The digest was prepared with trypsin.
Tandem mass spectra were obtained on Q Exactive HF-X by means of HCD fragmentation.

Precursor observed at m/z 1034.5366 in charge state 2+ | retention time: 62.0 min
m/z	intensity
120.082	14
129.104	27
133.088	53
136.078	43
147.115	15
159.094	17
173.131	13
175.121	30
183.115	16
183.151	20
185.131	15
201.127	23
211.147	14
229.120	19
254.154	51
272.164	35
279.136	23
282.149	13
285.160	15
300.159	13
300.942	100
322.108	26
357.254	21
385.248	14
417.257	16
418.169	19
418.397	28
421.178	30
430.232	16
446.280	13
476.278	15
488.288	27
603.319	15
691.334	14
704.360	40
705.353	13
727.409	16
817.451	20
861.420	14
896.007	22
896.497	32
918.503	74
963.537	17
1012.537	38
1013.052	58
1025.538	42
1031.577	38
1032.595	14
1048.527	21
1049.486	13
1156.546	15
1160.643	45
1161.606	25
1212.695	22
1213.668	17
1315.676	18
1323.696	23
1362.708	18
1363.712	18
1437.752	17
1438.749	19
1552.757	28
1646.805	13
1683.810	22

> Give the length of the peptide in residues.
Number of residues: 18.

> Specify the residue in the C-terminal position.
Arginine, written R.

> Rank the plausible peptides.
LSALMDNYELTLTDALER
Confidence in the match: near certain
Competing matches: none found

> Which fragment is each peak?
* 136.078 = imm(Y)
* 173.131 = a2
* 175.121 = y1
* 183.115 = b2-H2O
* 201.127 = b2
* 254.154 = b3-H2O
* 272.164 = b3
* 300.159 = internal DAL
* 357.254 = a4
* 385.248 = b4
* 417.257 = y3
* 488.288 = y4
* 603.319 = y5
* 704.360 = y6
* 817.451 = y7
* 918.503 = y8
* 1025.538 = precursor-H2O 2+
* 1031.577 = y9
* 1160.643 = y10
* 1323.696 = y11
* 1437.752 = y12
* 1438.749 = y12 isotope
* 1552.757 = y13
* 1683.810 = y14

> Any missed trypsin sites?
Zero.

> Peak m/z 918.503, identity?
The signal at m/z 918.503 is annotated y8: the last 8 residues (TLTDALER), charge 1+.

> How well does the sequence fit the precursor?
m/z (calc) = 1034.5170; error = +19.0 ppm.